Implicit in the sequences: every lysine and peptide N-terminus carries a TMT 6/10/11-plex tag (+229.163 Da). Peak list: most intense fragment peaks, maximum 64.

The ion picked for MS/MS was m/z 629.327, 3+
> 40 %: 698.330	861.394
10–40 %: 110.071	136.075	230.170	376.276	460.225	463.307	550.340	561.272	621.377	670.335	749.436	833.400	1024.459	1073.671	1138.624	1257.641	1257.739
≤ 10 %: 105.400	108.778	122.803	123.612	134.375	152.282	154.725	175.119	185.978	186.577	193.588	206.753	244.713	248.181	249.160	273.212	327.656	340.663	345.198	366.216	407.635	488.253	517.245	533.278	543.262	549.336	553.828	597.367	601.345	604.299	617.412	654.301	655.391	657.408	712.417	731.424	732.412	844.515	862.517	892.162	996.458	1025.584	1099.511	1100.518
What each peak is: 110.071 immonium H; 136.075 immonium Y; 230.170 tag ion; 340.663 b4-H2O^2; 345.198 b1; 366.216 y5-H2O^2; 376.276 y1; 460.225 b2; 463.307 y2; 533.278 a3; 543.262 b3-H2O; 550.340 y3; 561.272 b3; 621.377 y4; 670.335 a4; 698.330 b4; 731.424 y5-H2O; 732.412 y5-NH3; 749.436 y5; 833.400 a5; 844.515 y6-H2O; 861.394 b5; 862.517 y6; 996.458 a6; 1024.459 b6; 1025.584 y7
Likeliest peptide: DDTHYYIQASSK (99%)
Modified residues: only the fixed ones; Calculated mass: 1884.9623 Da; Matched intensity: 72%; Bond coverage: 11 of 11; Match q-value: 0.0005; Observed mass: 1884.959 Da

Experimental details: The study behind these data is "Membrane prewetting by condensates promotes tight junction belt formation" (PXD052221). The sample was obtained from Canis lupus familiaris. Recorded for this sample: strain: MDCK-II. Enzyme: trypsin. Spectra were acquired on Orbitrap Fusion Lumos.